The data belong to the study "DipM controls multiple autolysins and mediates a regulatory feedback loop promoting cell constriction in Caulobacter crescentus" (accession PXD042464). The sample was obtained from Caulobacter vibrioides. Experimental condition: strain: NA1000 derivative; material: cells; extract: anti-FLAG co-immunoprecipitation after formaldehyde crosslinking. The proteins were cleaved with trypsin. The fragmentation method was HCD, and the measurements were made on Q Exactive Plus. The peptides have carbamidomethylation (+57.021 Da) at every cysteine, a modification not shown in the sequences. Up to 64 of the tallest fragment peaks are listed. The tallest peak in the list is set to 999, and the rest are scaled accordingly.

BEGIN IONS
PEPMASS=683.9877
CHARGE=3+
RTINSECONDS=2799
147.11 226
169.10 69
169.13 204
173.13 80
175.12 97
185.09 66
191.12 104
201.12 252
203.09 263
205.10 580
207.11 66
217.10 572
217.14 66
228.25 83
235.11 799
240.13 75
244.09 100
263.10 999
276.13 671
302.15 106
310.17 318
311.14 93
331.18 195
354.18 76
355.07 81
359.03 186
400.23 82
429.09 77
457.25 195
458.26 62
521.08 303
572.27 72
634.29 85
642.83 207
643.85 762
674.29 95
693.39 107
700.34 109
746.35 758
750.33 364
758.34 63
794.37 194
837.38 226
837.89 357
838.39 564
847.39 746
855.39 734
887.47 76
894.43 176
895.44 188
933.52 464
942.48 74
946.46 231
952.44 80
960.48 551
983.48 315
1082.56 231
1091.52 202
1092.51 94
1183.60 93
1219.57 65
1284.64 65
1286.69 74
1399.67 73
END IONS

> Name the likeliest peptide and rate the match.
* FDLSGMDTTVKPGEDFYK | 99%

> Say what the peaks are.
{"147.11": "y(1)", "310.17": "y(2)", "457.25": "y(3)", "572.27": "y(4)", "758.34": "y(6)", "855.39": "y(7)", "983.48": "y(8)", "1082.56": "y(9)", "1183.60": "y(10)", "1284.64": "y(11)", "642.83": "y(11) 2+", "1399.67": "y(12)", "700.34": "y(12) 2+", "794.37": "y(14) 2+", "837.89": "y(15) 2+", "894.43": "y(16) 2+", "263.10": "b(2)", "952.44": "b(17) 2+", "837.38": "y(7)-H2O", "235.11": "a(2)", "838.39": "y(15) 2+ isotope"}

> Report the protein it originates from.
Zinc metalloprotease (CCNA_03619, A0A0H3CCN8), residues 65 to 82.